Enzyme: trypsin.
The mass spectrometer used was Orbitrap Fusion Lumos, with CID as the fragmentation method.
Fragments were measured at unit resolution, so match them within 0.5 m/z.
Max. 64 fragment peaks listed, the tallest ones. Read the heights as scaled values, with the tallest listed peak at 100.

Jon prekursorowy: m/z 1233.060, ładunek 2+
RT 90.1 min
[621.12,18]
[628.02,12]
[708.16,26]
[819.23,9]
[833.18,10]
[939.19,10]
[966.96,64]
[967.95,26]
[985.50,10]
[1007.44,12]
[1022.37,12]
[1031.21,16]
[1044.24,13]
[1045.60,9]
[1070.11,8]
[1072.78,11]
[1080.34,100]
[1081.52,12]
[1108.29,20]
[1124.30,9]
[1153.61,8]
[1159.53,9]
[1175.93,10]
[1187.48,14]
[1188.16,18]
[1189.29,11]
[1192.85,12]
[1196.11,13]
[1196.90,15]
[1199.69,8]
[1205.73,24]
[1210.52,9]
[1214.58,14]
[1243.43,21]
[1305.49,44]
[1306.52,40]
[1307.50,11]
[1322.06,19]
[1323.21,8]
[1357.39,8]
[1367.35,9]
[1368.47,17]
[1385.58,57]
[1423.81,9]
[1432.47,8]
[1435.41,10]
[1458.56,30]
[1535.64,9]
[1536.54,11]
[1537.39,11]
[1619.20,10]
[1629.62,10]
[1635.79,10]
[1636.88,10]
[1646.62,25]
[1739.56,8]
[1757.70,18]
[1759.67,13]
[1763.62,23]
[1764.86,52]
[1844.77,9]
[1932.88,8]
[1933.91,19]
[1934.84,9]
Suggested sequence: VYQGEELGMTNYPFQSPSDFR [fairly confident]
Calculated mass: 2464.1005 Da
Cleavage: one end was not made by the enzyme
Interpreted peaks:
621.12	y5
708.16	y6
1080.34	y9
1243.43	y10
1458.56	y12
1646.62	y14
1759.67	y15
819.23	b7
1007.44	b9
1108.29	b10
1385.58	b12
1629.62	b14
1757.70	b15
1844.77	b16
1368.47	b12-NH3
1739.56	b15-H2O
1081.52	y9 M+1